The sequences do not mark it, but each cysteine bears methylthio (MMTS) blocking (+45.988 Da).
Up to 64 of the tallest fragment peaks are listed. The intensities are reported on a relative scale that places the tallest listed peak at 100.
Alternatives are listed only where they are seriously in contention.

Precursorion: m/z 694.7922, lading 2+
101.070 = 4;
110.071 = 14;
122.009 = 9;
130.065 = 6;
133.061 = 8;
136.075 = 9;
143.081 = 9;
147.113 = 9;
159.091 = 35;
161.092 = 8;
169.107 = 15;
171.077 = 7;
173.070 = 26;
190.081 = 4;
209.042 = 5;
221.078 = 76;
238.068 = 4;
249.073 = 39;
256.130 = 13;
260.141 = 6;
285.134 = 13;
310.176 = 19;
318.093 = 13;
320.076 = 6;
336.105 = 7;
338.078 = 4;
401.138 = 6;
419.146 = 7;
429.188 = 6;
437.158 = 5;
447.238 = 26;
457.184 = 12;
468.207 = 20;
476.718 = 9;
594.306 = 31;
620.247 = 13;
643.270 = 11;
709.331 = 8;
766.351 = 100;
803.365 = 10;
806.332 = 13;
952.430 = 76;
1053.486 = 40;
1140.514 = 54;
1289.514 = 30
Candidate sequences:
1. VCSTWGDFHYK 0.99
Calculated monoisotopic mass: 1387.5689 Da; Explained intensity: 77%; Backbone bonds with an ion: 10 of 10; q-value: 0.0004; Protein match: Mucin-5B (MUC5B, Q9HC84); Location: 76-86; Observed mass: 1387.570 Da; Residues whose order the peaks leave open: none
Interpreted peaks:
  110.071 imm H
  136.075 imm Y
  147.113 y1
  159.091 imm W
  221.078 a2
  249.073 b2
  285.134 internal FH
  310.176 y2
  318.093 b3-H2O
  336.105 b3
  419.146 b4-H2O
  437.158 b4
  447.238 y3
  457.184 internal GDFH
  468.207 y7-NH3²⁺
  476.718 y7²⁺
  594.306 y4
  709.331 y5
  766.351 y6
  952.430 y7
  1053.486 y8
  1140.514 y9
  1289.514 y10

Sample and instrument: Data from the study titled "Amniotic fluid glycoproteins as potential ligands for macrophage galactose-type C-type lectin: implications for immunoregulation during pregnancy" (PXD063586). Sample origin: Homo sapiens. Recorded for this sample: material: amniotic fluid. Cleavage enzyme: trypsin. What were the spectra measured on? Orbitrap Exploris 480.